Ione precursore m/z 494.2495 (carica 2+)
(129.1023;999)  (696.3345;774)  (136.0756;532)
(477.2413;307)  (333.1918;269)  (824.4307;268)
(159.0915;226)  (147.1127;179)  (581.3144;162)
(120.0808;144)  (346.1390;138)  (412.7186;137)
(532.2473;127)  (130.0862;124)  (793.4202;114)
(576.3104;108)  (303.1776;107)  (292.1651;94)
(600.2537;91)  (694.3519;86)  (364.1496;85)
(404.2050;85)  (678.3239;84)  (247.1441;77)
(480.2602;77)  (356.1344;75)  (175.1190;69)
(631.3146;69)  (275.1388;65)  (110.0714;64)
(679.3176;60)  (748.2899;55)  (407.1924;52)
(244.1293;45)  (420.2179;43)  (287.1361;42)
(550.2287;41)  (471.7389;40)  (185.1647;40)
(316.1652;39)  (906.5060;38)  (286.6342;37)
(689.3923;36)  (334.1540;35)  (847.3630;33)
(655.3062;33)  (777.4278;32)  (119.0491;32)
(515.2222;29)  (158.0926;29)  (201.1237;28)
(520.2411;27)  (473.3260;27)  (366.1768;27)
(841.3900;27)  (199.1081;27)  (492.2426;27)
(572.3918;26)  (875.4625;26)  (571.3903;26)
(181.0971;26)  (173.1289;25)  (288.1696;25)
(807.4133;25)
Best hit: YKDTFWK - 99%
Calculated monoisotopic mass: 986.4862 Da; Explained intensity: 66%; Measured neutral mass: 986.484 Da; Residues the ladder does not order: none
Fragment matches: 147.1127 y1, 333.1918 y2, 480.2602 y3, 696.3345 y5, 824.4307 y6, 412.7186 y6²⁺, 292.1651 b2, 407.1924 b3, 655.3062 b5, 841.3900 b6, 129.1023 y1-H2O, 130.0862 y1-NH3, 316.1652 y2-NH3, 678.3239 y5-H2O, 404.2050 y6-NH3²⁺, 275.1388 b2-NH3, 244.1293 int(KD), 334.1540 int(FW), 346.1390 int(DTF-H2O), 364.1496 int(DTF), 492.2426 int(KDTF), 550.2287 int(DTFW), 120.0808 immonium F, 136.0756 immonium Y, 159.0915 immonium W

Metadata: Material from Homo sapiens was analysed. How were the ions fragmented? By HCD.